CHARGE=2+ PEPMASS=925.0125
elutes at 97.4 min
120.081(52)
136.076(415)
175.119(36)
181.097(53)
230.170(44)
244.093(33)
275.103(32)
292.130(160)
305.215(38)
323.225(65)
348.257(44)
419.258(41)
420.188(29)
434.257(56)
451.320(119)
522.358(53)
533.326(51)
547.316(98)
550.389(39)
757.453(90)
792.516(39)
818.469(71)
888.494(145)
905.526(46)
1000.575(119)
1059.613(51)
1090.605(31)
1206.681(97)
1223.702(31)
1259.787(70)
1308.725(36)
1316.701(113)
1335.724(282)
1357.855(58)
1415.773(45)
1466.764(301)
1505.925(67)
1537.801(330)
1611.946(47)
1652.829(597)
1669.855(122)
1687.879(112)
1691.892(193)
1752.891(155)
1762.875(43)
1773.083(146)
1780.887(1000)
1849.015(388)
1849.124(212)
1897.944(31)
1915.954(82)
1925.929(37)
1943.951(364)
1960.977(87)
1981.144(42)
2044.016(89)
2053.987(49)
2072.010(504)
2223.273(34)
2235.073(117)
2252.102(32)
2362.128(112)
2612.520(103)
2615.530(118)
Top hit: [TMTpro]-EVPEGWLIFVAER, strong, 90%
Chemical formula: C81[13C]7H134N18[15N]2O23 | Calculated mass: 1848.0106 Da | Precursor neutral mass: 1848.010 Da | Order not shown by the fragments: P3-E4, G5-E12
Explained peaks: 120.08 = Imm-F, 175.12 = y1, 305.22 = cleaved tag, 434.26 = b1, 533.33 = b2, 1090.61 = y9, 1316.70 = y11, 1415.77 = y12, 1849.02 = parent

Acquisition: The origin of the sample is Rattus norvegicus. Sample details: material: hippocampus; time: aged (70 weeks old at start); tmt mix: ethanol gavage and water gavage rats; fraction: 3. Digested with trypsin. The experiment used Q Exactive HF as its mass spectrometer.